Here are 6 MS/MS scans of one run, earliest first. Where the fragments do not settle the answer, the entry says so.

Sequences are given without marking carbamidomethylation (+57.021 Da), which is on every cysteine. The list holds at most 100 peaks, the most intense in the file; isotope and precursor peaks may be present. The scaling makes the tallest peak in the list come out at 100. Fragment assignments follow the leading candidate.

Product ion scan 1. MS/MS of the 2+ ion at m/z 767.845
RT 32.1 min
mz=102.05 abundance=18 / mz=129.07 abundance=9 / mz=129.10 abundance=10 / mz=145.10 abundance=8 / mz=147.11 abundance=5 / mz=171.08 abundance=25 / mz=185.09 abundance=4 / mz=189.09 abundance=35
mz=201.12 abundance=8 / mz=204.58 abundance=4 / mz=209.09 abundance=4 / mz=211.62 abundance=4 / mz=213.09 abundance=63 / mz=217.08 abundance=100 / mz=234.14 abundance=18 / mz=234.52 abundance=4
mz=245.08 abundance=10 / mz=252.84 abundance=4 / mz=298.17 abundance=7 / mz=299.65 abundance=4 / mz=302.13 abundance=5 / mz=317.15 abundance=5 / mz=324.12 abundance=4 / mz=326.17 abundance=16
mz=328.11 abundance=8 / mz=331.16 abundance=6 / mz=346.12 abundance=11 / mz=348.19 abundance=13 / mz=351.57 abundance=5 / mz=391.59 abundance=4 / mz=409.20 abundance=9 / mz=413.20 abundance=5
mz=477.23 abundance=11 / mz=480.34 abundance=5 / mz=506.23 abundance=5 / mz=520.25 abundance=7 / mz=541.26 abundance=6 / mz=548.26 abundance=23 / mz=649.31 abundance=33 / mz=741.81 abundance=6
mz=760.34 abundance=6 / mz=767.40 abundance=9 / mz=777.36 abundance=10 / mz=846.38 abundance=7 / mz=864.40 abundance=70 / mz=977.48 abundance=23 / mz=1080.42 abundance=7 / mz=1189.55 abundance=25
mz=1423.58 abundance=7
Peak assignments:
| m/z | ion |
|---|---|
| 147.11 | y1 |
| 234.14 | y2 |
| 348.19 | y3 |
| 477.23 | y4 |
| 548.26 | y5 |
| 649.31 | y6 |
| 864.40 | y8 |
| 977.48 | y9 |
| 217.08 | b2 |
| 346.12 | b3 |
| 129.10 | y1-H2O |
| 331.16 | y3-NH3 |
| 760.34 | y7-NH3 |
| 846.38 | y8-H2O |
| 328.11 | b3-H2O |
| 189.09 | a2 |
| 185.09 | int(PD-CO) |
| 201.12 | int(IS) |
| 213.09 | int(PD) |
| 245.08 | int(DE) |
| 302.13 | int(TAE) |
| 317.15 | int(SQT) |
| 326.17 | int(PDI) |
| 413.20 | int(PDIS) |
| 541.26 | int(PDISQ) |
| 102.05 | imm. E |
Best match: TDEPDISQTAENSK (very high, 99%)

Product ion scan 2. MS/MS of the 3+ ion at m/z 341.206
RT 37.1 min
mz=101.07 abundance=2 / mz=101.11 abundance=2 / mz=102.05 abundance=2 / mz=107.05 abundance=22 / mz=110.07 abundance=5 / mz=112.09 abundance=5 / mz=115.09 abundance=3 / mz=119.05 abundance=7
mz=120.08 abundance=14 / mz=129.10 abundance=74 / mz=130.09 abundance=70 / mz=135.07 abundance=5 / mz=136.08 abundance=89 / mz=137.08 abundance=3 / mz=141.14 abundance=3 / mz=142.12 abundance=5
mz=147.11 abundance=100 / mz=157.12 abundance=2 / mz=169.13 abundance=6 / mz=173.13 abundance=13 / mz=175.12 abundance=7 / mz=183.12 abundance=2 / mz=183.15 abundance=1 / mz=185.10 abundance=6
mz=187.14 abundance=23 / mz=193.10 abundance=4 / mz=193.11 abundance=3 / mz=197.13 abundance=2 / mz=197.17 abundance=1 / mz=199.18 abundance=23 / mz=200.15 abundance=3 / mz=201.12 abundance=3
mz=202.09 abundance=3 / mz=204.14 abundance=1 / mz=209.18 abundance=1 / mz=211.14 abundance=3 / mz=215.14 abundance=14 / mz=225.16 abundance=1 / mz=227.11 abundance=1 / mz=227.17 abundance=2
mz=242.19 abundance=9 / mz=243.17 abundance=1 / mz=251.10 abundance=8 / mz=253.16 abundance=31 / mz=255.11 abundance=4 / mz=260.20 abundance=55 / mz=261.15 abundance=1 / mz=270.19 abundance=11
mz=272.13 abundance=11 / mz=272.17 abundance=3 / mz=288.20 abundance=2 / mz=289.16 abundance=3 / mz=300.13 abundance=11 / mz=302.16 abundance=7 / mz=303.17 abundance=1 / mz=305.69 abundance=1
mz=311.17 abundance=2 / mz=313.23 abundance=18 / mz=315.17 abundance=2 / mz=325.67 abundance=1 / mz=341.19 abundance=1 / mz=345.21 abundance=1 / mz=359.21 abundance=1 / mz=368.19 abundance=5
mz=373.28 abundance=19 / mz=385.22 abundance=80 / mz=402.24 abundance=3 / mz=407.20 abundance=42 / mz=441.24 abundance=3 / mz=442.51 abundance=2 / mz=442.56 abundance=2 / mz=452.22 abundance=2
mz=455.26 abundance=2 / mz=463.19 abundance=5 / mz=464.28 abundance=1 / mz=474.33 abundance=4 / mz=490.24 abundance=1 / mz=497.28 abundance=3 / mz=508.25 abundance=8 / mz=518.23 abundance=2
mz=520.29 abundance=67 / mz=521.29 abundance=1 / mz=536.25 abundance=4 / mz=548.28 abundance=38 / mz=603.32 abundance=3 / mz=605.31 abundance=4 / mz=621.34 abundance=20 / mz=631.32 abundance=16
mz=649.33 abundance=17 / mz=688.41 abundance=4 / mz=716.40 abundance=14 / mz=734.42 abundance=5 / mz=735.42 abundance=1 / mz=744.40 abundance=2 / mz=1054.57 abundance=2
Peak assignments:
| m/z | ion |
|---|---|
| 147.11 | y1 |
| 260.20 | y2 |
| 373.28 | y3 |
| 187.14 | y3^2+ |
| 474.33 | y4 |
| 270.19 | b2 |
| 385.22 | b3 |
| 193.11 | b3^2+ |
| 548.28 | b4 |
| 649.33 | b5 |
| 129.10 | y1-H2O |
| 130.09 | y1-NH3 |
| 242.19 | y2-H2O |
| 243.17 | y2-NH3 |
| 253.16 | b2-NH3 |
| 368.19 | b3-NH3 |
| 631.32 | b5-H2O |
| 744.40 | b6-H2O |
| 520.29 | a4 |
| 621.34 | a5 |
| 197.13 | int(TL-H2O) |
| 199.18 | int(LL-CO) |
| 215.14 | int(TL) |
| 227.17 | int(LL) |
| 272.13 | int(RD) |
| 536.25 | int(RDYT) |
| 101.11 | imm. K |
| 112.09 | imm. R-NH3 |
| 136.08 | imm. Y |
| 137.08 | imm. Y isotope |
| 521.29 | a4 isotope |
Best match: IRDYTLLK (very high, 99%)

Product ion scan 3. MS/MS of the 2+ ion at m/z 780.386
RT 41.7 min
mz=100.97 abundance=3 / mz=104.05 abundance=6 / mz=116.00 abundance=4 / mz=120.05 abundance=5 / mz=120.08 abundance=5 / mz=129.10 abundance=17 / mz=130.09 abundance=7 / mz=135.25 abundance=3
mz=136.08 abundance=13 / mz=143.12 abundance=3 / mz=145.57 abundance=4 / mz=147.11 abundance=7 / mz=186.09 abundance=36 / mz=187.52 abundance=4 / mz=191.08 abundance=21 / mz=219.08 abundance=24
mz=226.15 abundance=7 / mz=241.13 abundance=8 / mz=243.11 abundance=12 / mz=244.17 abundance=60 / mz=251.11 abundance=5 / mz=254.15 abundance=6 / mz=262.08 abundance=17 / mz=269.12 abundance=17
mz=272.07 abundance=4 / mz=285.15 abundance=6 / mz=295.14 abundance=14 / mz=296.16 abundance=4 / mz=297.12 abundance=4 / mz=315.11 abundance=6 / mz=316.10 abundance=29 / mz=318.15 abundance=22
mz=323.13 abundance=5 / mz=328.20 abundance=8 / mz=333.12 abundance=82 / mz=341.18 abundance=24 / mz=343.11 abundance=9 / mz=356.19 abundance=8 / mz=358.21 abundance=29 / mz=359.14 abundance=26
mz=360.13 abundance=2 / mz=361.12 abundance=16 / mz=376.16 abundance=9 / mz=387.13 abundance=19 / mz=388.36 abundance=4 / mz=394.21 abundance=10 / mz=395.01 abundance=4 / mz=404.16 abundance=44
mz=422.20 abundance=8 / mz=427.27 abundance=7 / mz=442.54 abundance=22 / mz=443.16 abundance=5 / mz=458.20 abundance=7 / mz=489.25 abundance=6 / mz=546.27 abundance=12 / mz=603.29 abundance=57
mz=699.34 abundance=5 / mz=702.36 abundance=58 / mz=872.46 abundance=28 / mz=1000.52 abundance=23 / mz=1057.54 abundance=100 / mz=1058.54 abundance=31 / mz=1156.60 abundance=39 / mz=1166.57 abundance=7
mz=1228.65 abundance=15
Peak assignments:
| m/z | ion |
|---|---|
| 147.11 | y1 |
| 244.17 | y2 |
| 358.21 | y3 |
| 489.25 | y4 |
| 546.27 | y5 |
| 603.29 | y6 |
| 702.36 | y7 |
| 872.46 | y9 |
| 1000.52 | y11 |
| 1057.54 | y12 |
| 186.09 | b2 |
| 333.12 | b3 |
| 404.16 | b4 |
| 129.10 | y1-H2O |
| 130.09 | y1-NH3 |
| 226.15 | y2-H2O |
| 341.18 | y3-NH3 |
| 269.12 | b3-CH4SO |
| 315.11 | b3-H2O |
| 316.10 | b3-NH3 |
| 387.13 | b4-NH3 |
| 376.16 | a4 |
| 191.08 | int(M[Oxidation]A-CO) |
| 219.08 | int(M[Oxidation]A) |
| 243.11 | int(GGAG) |
| 262.08 | int(NM[Oxidation]) |
| 285.15 | int(AVGG) |
| 318.15 | int(M[Oxidation]AV) |
| 360.13 | int(GGMN) |
| 104.05 | imm. M |
| 1058.54 | y12 isotope |
Best match: ANM[Oxidation]AVGGAGIVGGMNPK (very high, 99%)

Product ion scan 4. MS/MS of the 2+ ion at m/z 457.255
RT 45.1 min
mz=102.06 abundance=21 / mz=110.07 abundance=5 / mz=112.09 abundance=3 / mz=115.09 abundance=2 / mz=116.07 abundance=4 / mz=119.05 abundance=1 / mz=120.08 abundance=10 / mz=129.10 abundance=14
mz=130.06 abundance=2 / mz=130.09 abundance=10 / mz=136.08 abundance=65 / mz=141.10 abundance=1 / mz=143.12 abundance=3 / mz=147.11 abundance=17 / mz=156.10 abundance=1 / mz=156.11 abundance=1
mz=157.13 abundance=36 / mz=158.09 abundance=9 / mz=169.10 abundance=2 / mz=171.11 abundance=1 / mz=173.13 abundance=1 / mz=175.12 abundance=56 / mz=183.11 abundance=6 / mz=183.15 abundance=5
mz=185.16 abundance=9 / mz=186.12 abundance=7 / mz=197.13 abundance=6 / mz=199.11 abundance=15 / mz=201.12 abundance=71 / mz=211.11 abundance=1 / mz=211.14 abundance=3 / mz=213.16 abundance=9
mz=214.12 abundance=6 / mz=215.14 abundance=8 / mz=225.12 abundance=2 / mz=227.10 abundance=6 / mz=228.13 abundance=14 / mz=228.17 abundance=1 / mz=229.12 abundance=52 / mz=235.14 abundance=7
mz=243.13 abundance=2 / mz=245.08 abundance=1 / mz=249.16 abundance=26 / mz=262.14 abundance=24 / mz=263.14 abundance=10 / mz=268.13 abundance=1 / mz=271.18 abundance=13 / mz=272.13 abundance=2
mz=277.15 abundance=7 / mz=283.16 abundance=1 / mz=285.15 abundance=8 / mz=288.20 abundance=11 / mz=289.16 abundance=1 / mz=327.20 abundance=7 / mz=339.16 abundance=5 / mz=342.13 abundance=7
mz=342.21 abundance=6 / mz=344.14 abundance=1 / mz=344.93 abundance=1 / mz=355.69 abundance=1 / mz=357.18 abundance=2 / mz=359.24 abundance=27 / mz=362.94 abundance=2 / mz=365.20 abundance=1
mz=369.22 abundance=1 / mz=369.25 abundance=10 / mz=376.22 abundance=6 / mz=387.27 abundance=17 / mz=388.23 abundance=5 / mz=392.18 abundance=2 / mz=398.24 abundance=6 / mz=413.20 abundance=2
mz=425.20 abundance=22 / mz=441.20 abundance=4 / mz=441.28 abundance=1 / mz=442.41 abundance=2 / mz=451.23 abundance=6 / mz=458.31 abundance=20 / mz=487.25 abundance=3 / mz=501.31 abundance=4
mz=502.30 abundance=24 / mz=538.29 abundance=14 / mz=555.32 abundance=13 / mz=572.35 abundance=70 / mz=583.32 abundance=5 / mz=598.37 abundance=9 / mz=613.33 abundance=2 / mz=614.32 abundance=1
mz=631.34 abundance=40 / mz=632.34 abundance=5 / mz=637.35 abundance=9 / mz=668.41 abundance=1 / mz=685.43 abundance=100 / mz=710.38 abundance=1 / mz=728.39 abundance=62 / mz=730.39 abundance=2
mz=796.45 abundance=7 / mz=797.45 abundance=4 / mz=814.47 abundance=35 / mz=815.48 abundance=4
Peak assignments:
| m/z | ion |
|---|---|
| 147.11 | y1 |
| 262.14 | y2 |
| 425.20 | y3 |
| 538.29 | y4 |
| 637.35 | y5 |
| 277.15 | b2 |
| 376.22 | b3 |
| 129.10 | y1-H2O |
| 130.09 | y1-NH3 |
| 249.16 | a2 |
| 136.08 | imm. Y |
Best match: IYVLYDK (very high, 98%)
Likely co-fragmented peptide: VEINVAIR, charge 2, m/z 457.28; its peaks: y1 175.12, b2 229.12, y2 288.20, y3 359.24, y4 458.31, y5 572.35, y6 685.43, y7 814.47

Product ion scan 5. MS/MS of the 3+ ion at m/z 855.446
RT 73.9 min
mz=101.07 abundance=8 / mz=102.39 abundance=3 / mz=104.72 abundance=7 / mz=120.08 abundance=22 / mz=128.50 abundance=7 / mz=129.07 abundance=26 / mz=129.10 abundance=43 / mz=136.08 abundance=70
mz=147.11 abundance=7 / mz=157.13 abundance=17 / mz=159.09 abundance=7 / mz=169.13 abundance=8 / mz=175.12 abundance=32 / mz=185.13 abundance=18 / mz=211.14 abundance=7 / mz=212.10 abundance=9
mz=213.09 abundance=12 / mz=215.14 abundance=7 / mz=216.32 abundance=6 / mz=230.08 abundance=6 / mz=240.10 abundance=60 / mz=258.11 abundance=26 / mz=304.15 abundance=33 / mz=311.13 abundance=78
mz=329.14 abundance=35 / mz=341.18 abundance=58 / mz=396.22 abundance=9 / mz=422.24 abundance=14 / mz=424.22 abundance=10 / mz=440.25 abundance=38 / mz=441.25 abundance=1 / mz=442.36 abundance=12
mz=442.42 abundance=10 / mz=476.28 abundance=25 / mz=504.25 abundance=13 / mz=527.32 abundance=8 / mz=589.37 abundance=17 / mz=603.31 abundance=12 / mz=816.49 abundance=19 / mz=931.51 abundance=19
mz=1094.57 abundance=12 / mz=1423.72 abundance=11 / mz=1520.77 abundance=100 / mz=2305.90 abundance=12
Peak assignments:
| m/z | ion |
|---|---|
| 175.12 | y1 |
| 476.28 | y4 |
| 589.37 | y5 |
| 816.49 | y7 |
| 931.51 | y8 |
| 1094.57 | y9 |
| 1423.72 | y12 |
| 1520.77 | y13 |
| 258.11 | b2 |
| 329.14 | b3 |
| 240.10 | b2-H2O |
| 311.13 | b3-H2O |
| 424.22 | b4-H2O |
| 157.13 | int(AL-CO) |
| 185.13 | int(AL) |
| 213.09 | int(PD) |
| 215.14 | int(TI) |
| 230.08 | int(DN) |
| 341.18 | int(PDK) |
| 440.25 | int(PDKV) |
| 504.25 | int(YPDK) |
| 101.07 | imm. Q |
| 136.08 | imm. Y |
| 441.25 | int(PDKV) isotope |
Best match: EQALYPDKVPTEVYDNLISTIR (high, 90%)

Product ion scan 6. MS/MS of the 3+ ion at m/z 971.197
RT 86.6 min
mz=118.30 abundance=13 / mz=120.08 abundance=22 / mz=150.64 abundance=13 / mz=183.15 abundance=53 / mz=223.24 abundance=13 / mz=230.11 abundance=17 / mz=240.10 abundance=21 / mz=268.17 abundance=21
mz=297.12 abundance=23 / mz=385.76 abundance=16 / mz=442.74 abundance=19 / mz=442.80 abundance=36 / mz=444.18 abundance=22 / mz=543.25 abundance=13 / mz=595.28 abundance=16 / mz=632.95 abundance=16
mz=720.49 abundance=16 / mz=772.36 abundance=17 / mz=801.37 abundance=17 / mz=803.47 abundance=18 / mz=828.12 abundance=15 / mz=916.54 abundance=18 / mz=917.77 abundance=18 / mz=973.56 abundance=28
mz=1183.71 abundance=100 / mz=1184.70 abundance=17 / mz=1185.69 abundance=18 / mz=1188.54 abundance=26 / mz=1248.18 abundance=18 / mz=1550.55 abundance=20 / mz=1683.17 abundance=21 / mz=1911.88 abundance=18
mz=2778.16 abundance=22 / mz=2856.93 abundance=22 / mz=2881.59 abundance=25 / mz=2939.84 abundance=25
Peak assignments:
| m/z | ion |
|---|---|
| 916.54 | y9 |
| 973.56 | y10 |
| 1188.54 | b11 |
| 240.10 | b2-H2O |
| 297.12 | b3-H2O |
| 444.18 | b4-H2O |
| 543.25 | b5-H2O |
| 230.11 | a2 |
| 268.17 | int(PIG) |
| 120.08 | imm. F |
Best match: EQGFVQEGELAVLTAGVPIGLAGSTNLLK (low, 60%); none of these (low, 40%)

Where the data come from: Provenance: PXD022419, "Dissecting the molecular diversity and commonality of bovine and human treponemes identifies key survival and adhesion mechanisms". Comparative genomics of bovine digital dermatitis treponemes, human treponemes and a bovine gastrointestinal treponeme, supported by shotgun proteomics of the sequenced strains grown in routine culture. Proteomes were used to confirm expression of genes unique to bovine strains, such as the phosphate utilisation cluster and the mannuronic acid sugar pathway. Recorded for this sample: material: cell pellet. Cleaved with trypsin. Which instrument? Q Exactive.